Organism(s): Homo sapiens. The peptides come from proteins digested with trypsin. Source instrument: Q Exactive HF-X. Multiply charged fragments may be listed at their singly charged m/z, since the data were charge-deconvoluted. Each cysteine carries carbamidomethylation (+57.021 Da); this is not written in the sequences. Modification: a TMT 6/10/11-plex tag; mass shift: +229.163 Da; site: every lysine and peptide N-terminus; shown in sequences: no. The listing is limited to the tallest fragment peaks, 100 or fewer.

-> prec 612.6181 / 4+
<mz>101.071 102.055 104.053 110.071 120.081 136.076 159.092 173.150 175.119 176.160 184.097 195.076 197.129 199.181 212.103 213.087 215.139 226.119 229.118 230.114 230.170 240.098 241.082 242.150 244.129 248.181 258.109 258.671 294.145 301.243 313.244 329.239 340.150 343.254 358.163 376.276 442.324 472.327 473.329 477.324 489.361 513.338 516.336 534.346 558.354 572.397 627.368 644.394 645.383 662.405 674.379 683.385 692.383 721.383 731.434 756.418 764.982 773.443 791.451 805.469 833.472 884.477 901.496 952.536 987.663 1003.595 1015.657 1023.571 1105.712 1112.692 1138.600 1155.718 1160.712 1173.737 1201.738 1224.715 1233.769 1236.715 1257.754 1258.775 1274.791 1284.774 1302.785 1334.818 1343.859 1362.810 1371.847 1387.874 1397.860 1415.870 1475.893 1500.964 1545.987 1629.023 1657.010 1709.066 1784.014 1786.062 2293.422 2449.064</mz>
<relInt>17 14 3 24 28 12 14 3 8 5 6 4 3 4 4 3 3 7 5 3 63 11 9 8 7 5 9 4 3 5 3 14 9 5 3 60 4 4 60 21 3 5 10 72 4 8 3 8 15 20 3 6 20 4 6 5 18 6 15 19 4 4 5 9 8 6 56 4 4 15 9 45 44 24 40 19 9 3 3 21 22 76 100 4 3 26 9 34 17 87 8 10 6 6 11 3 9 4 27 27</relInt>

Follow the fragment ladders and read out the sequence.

Given a precursor m/z of 612.6181 and a charge of 4+, the neutral mass equals 2446.443 Da.

From the C-terminus, the y series, with water plus one proton (19.018) as its origin:
y1 376.276: +357.258 = K(+229.16)
y2 477.324: +101.048 = T
y3 534.346: +57.022 = G
y4 662.405: +128.059 = Q
y5 791.451: +129.046 = E
Subtracting the last y ion from MH+: 1656.00 = a stretch of undetermined residues

b ions in order from the N-terminus, measured from a proton (1.007):
b1 329.239: +328.232 = V with the terminal +229.16
b2 442.324: +113.085 = L/I
b ion 1015.657: +573.333 = a stretch of undetermined residues
b ion 1201.738: +186.081 = W
b ion 1302.785: +101.047 = T
b ion 1415.870: +113.085 = L/I
b ion 1657.010: +241.140 = a gap that could be L/I + Q
b ion 1786.062: +129.052 = E

Result: VL(573.333 Da)WTL(241.140 Da)EQGTK, incomplete where a mass is shown. L = Leu or Ile.

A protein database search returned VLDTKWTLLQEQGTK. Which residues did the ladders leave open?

Gap 573.333 -> DTK[+229.1629] (573.333)
Gap 241.140 -> LQ (241.143)
Peptide mass: 2446.440 Da (calculated).

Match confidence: 99%
Peak labels:
m/z 376.276: y(1)
m/z 477.324: y(2)
m/z 534.346: y(3)
m/z 662.405: y(4)
m/z 791.451: y(5)
m/z 329.239: b(1)
m/z 442.324: b(2)
m/z 1015.657: b(5)
m/z 1201.738: b(6)
m/z 1302.785: b(7)
m/z 1415.870: b(8)
m/z 764.982: b(9)^2
m/z 1657.010: b(10)
m/z 1786.062: b(11)
m/z 516.336: y(3)-18
m/z 258.671: y(3)-18^2
m/z 644.394: y(4)-18
m/z 645.383: y(4)-17
m/z 773.443: y(5)-18
m/z 901.496: y(6)-18
m/z 1284.774: b(7)-18
m/z 1397.860: b(8)-18
m/z 301.243: a(1)
m/z 987.663: a(5)
m/z 1173.737: a(6)
m/z 1274.791: a(7)
m/z 1387.874: a(8)
m/z 1629.023: a(10)
m/z 197.129: int TL-18
m/z 215.139: int TL
m/z 229.118: int LD
m/z 230.114: int QE-28
m/z 240.098: int QE-18
m/z 242.150: int LQ
m/z 258.109: int QE
m/z 101.071: immonium Q
m/z 102.055: immonium E
m/z 159.092: immonium W
m/z 230.170: intact tag